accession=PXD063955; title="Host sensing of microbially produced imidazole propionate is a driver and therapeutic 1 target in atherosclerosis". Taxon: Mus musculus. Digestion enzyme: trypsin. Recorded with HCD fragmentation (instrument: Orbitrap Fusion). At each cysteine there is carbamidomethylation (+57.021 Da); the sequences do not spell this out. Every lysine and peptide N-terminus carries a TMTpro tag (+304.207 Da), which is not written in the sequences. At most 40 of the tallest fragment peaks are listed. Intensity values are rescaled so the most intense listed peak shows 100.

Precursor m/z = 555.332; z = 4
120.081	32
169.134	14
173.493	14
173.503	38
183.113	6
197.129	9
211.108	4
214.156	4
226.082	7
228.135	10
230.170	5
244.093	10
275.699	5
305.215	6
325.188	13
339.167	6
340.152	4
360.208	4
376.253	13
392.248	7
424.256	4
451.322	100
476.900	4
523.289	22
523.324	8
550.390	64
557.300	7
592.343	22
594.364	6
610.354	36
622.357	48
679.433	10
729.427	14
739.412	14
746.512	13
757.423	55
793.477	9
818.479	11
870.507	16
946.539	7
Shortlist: {"SMVPVQVQLDAPVVK": "99%"}
Mods: only the fixed ones; Cleavages seen: 8 of 14; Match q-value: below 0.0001; Species: Mus musculus; Neutral mass: 2217.299 Da
Labelled peaks: 451.32 is y1 | 550.39 is y2 | 275.70 is y2^2 | 746.51 is y4 | 392.25 is b1 | 523.29 is b2 | 622.36 is b3 | 818.48 is b5 | 946.54 is b6 | 594.36 is a3 | 169.13 is internal-VP-CO | 197.13 is internal-VP | 228.14 is internal-VQ | 325.19 is internal-PVQ | 424.26 is internal-VPVQ | 305.22 is cleaved tag
Another precursor seems to contribute: AFSFLNEVK, charge 3, m/z 555.00; its peaks: 523.32 is b2 | 610.35 is b3 | 679.43 is y3 | 757.42 is b4 | 793.48 is y4 | 870.51 is b5